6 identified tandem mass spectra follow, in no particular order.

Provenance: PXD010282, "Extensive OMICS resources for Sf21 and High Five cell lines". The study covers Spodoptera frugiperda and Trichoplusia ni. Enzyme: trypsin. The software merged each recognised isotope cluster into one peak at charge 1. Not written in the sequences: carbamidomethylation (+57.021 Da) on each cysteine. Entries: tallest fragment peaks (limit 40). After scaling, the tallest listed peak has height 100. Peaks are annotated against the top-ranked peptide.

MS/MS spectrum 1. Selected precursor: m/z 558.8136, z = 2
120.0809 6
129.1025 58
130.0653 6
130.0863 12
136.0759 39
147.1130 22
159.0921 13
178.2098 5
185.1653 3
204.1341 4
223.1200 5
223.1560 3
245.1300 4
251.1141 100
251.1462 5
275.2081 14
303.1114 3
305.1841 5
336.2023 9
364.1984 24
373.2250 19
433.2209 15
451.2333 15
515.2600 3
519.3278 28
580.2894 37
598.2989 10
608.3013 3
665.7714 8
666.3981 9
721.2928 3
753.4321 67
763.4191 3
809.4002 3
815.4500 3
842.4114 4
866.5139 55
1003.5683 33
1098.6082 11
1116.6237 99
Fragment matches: 147.1130 -> y1, 275.2081 -> y2, 519.3278 -> y4, 666.3981 -> y5, 753.4321 -> y6, 866.5139 -> y7, 1003.5683 -> y8, 251.1141 -> b2, 364.1984 -> b3, 451.2333 -> b4, 598.2989 -> b5, 129.1025 -> y1-H2O, 130.0863 -> y1-NH3, 433.2209 -> b4-H2O, 580.2894 -> b5-H2O, 223.1200 -> a2, 336.2023 -> a3, 1116.6237 -> precursor, 245.1300 -> int FP, 373.2250 -> int PFK, 120.0809 -> imm F
Putative IDs:
1. (ac)-AHISFPFKK, 99%
Bond coverage: 7 of 8
Taxon: Trichoplusia ni
Order taken from the database: P6-F7

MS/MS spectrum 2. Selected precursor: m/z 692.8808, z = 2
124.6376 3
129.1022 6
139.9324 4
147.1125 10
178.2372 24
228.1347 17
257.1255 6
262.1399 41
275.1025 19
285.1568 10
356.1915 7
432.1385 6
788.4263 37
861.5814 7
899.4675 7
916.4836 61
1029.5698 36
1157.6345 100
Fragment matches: 788.4263 -> y7, 916.4836 -> y8, 1029.5698 -> y9, 1157.6345 -> y11, 228.1347 -> b2, 285.1568 -> b3, 356.1915 -> b4, 899.4675 -> y8-NH3, 257.1255 -> int QGA
Putative IDs:
1. VQGAIQGNTEVIR, 90%
Bond coverage: 5 of 12
Taxon: Trichoplusia ni
Order taken from the database: V1-Q2, G7-R13

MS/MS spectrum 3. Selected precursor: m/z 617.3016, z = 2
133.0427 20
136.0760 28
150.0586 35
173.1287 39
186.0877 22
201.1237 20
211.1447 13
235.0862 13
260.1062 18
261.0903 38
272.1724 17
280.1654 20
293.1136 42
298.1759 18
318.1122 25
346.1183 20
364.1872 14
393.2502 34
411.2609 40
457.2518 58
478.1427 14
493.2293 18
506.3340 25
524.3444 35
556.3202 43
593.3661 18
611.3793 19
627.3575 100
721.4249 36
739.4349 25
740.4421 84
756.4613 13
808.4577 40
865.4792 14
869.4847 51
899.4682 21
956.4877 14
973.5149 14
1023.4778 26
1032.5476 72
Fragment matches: 150.0586 -> y1, 211.1447 -> b2, 411.2609 -> b4, 524.3444 -> b5, 611.3793 -> b6, 739.4349 -> b7, 899.4682 -> b8, 956.4877 -> b9, 260.1062 -> y2-H2O, 261.0903 -> y2-NH3, 318.1122 -> y3-NH3, 478.1427 -> y4-NH3, 393.2502 -> b4-H2O, 506.3340 -> b5-H2O, 593.3661 -> b6-H2O, 721.4249 -> b7-H2O, 280.1654 -> int PVT-H2O, 298.1759 -> int PVT, 346.1183 -> int QCG, 133.0427 -> imm C(cam)
Putative IDs:
1. IPVTISQCGQM, 98%
Bond coverage: 8 of 10
Order taken from the database: I1-P2, V3-T4

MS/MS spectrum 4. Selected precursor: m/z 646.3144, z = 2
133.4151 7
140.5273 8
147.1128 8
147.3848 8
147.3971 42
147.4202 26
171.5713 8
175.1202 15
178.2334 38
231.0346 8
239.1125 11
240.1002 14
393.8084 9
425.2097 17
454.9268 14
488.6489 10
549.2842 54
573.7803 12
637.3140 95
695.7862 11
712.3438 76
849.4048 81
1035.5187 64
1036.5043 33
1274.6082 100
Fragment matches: 175.1202 -> y1, 549.2842 -> y5, 712.3438 -> y6, 849.4048 -> y7, 425.2097 -> y7++, 1035.5187 -> y9, 573.7803 -> y10-NH3++, 239.1125 -> b2-H2O, 240.1002 -> b2-NH3, 637.3140 -> precursor-H2O++
Putative IDs:
1. QQSVHYGSMVR, 99%
Bond coverage: 5 of 10
Taxon: Trichoplusia ni
Order taken from the database: S3-V4, G7-V10

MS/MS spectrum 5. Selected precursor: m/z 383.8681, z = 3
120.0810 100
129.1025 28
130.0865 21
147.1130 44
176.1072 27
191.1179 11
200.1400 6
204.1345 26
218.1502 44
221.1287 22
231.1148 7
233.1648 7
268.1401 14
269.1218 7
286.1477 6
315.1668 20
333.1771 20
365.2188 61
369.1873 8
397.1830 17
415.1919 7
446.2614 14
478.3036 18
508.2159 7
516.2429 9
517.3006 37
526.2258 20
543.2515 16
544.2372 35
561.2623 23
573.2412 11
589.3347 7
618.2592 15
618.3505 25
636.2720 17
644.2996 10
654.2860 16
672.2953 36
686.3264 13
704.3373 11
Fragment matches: 147.1130 -> y1, 218.1502 -> y2, 365.2188 -> y3, 478.3036 -> y4, 286.1477 -> b2, 415.1919 -> b3, 544.2372 -> b4, 672.2953 -> b5, 129.1025 -> y1-H2O, 130.0865 -> y1-NH3, 200.1400 -> y2-H2O, 589.3347 -> y5-NH3, 268.1401 -> b2-H2O, 269.1218 -> b2-NH3, 397.1830 -> b3-H2O, 526.2258 -> b4-H2O, 654.2860 -> b5-H2O, 516.2429 -> a4, 644.2996 -> a5, 543.2515 -> int REEQ, 120.0810 -> imm F
Putative IDs:
1. EREEQIFAK, 99%
Bond coverage: 7 of 8
Taxon: Trichoplusia ni
Order taken from the database: E1-R2

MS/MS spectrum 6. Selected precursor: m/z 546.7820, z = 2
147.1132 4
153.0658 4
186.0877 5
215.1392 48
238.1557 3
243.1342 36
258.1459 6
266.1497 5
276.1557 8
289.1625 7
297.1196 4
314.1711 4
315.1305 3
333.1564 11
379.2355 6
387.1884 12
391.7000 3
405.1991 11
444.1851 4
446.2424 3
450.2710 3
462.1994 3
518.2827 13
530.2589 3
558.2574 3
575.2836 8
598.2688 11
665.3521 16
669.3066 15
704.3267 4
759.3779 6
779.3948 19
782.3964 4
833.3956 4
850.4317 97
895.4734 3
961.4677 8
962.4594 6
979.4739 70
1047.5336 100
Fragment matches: 147.1132 -> y1, 276.1557 -> y2, 405.1991 -> y3, 518.2827 -> y4, 665.3521 -> y5, 779.3948 -> y6, 850.4317 -> y7, 979.4739 -> y8, 243.1342 -> b2, 314.1711 -> b3, 575.2836 -> b5, 258.1459 -> y2-H2O, 387.1884 -> y3-H2O, 961.4677 -> y8-H2O, 558.2574 -> b5-NH3, 215.1392 -> a2, 186.0877 -> int AN, 297.1196 -> int EAN-H2O, 315.1305 -> int EAN, 333.1564 -> int ANF, 446.2424 -> int ANFL, 462.1994 -> int EANF
Putative IDs:
1. IEANFLEEK, 99%
Bond coverage: 8 of 8
Taxon: Trichoplusia ni
Order taken from the database: none